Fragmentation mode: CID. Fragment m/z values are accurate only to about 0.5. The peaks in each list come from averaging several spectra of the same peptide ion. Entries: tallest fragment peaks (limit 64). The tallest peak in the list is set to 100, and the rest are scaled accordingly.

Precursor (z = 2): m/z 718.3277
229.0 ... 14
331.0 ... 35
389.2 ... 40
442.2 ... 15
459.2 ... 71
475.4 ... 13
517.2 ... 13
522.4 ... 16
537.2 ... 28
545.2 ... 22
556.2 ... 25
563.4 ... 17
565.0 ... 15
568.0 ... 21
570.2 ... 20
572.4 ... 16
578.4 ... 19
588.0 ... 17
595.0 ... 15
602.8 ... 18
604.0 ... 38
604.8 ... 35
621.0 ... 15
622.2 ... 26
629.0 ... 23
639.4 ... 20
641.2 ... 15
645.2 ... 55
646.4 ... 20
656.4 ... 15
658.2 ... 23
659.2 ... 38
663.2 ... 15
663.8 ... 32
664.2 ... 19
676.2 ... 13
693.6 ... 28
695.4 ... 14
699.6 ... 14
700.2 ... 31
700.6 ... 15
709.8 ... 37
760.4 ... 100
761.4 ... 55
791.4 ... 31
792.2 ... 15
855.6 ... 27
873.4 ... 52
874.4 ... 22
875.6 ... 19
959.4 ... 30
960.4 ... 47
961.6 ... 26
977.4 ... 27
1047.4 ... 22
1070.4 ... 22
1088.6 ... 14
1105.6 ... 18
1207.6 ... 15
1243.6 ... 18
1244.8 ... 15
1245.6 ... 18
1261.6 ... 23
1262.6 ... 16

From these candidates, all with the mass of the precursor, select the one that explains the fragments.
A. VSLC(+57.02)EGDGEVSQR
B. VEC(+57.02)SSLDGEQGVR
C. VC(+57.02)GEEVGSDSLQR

Result: B, VEC(+57.02)SSLDGEQGVR.

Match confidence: 99%
Explained peaks: b2 229.0 | y3 331.0 | b3 389.2 | y4-NH3 442.2 | y4 459.2 | b5-H2O 545.2 | b5 563.4 | y5-H2O 570.2 | y6 645.2 | b6-H2O 658.2 | b6 676.2 | parent-H2O(2+) 709.8 | y7 760.4 | y7+i 761.4 | b7 791.4 | y8 873.4 | y8+i 874.4 | b9-H2O 959.4 | y9 960.4 | y9+i 961.6 | b9 977.4 | y10 1047.4 | b10 1105.6 | y11 1207.6 | b12-H2O 1243.6 | b12 1261.6 | b12+i 1262.6